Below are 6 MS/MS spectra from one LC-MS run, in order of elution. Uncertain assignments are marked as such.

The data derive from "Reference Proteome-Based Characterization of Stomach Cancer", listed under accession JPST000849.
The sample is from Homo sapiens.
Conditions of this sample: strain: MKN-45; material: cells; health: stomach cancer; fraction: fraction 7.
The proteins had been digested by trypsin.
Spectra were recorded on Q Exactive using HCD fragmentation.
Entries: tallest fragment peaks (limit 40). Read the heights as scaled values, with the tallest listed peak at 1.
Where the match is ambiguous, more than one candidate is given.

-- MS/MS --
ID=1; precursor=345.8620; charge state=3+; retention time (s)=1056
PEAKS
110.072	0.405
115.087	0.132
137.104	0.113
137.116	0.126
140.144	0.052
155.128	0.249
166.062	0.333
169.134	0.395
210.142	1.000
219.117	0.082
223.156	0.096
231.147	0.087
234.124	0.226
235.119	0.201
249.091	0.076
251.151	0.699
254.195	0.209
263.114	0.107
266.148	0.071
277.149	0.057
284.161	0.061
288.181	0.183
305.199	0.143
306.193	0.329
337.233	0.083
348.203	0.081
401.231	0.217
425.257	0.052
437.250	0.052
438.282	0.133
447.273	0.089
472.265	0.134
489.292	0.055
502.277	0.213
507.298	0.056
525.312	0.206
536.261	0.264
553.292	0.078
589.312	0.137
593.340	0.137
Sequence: IHPVSTM(+15.99)VK(+8.01) - 99%
Backbone bonds with an ion: 7 of 8; Order taken from the database: I1-H2
Fragment ions:
immonium H: 110.072
y1-18: 137.116
y1: 155.128
a2: 223.156
b2: 251.151
y2: 254.195
internal PVS-18: 266.148
internal PVS: 284.161
y3-64: 337.233
b3: 348.203
y3: 401.231
y4-64: 438.282
b4: 447.273
y4: 502.277
y5-64: 525.312
y5: 589.312

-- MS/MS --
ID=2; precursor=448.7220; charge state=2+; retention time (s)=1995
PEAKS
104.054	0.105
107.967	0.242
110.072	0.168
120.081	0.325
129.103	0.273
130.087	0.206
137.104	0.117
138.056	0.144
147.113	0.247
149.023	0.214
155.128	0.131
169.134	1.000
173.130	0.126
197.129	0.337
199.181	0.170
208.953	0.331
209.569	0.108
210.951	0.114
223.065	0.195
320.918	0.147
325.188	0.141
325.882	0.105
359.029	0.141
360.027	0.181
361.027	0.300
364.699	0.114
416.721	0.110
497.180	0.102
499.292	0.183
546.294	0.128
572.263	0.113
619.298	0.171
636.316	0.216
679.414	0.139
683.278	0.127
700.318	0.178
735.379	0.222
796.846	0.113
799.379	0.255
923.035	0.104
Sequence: PVQMM(+15.99)FK - 60%; alternatively PVQM(+15.99)MFK - 35%
Positional isomers that this scan does not fully resolve.
Fragment ions (first sequence):
immonium M: 104.054
immonium F: 120.081
y1-18: 129.103
y1-17: 130.087
y1: 147.113
a2: 169.134
b2: 197.129
b3: 325.188
parent-64^2: 416.721
y4: 572.263
y5-64: 636.316
y5: 700.318
y6: 799.379

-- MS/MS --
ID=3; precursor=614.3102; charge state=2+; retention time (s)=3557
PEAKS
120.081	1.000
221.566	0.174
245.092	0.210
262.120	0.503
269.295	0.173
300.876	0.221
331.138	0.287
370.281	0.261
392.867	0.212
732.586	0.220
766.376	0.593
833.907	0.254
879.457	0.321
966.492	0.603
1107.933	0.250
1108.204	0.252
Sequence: FNSITSAYYR(+6.02) - 85%
Backbone bonds with an ion: 3 of 9; Order taken from the database: F1-N2, T5-R10
Fragment ions:
immonium F: 120.081
b2-17: 245.092
b2: 262.120
b3-18: 331.138
y6: 766.376
y7: 879.457
y8: 966.492

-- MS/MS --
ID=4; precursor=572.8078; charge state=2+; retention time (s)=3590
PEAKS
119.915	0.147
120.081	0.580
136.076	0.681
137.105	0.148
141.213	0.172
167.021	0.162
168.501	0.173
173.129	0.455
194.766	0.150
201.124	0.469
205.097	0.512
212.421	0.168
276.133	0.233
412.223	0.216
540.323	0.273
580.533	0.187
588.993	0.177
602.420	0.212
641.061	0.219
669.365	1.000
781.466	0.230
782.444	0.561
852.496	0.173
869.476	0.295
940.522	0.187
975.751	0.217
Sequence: FGASLGSLSSGR(+6.02) - 90%
Backbone bonds with an ion: 5 of 11; Order taken from the database: F1-G2, G6-L8, S9-R12
Fragment ions:
immonium F: 120.081
internal SL-28: 173.129
internal SL: 201.124
b2: 205.097
b3: 276.133
y4: 412.223
y7: 669.365
y8: 782.444
y9: 869.476
y10: 940.522

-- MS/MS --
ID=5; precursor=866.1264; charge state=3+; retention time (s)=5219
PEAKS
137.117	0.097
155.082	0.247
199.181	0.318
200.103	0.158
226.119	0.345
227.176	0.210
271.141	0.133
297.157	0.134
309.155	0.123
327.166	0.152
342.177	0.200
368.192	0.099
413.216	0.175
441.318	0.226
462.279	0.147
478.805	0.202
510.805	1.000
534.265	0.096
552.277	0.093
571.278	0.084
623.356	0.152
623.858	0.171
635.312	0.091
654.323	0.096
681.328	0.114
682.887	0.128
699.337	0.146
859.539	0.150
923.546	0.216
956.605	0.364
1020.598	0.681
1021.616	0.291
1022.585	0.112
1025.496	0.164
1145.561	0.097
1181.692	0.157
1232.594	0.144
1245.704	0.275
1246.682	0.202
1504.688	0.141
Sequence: GAAAAATGQPGTAPAGTPGAPPLAGM(+15.99)AIVK(+8.01) - 90%
Backbone bonds with an ion: 10 of 29; Order taken from the database: G1-A3, T7-G8, P10-A13, P14-T17, P18-A20, P22-K30
Fragment ions:
y1-18: 137.117
internal PG: 155.082
b3: 200.103
internal QP: 226.119
b4: 271.141
internal APAG: 297.157
internal PGTA: 327.166
b5: 342.177
b6: 413.216
y9^2: 462.279
y10-64^2: 478.805
y10^2: 510.805
b8: 571.278
y13^2: 623.356
y13^2+i: 623.858
b9-18: 681.328
b9: 699.337
y9: 923.546
y10-64: 956.605
y10: 1020.598
b13: 1025.496
b16-18: 1232.594
y13: 1245.704

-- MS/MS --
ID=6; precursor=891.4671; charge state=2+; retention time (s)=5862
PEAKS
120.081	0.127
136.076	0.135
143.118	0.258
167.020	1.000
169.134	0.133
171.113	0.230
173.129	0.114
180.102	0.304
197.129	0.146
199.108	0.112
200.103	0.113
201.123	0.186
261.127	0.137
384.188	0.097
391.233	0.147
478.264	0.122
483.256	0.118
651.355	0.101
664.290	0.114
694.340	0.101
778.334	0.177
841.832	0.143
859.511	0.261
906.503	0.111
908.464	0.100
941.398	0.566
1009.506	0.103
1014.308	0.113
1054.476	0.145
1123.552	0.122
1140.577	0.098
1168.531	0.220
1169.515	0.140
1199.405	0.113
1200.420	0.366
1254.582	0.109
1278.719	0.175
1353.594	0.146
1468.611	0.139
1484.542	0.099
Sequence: LM(+15.99)NETTAVALAYGIYK(+8.01) - 50%
Fragment ions:
immonium Y: 136.076
b2-64: 197.129
b2: 261.127
y5: 651.355
y8: 906.503
y12: 1278.719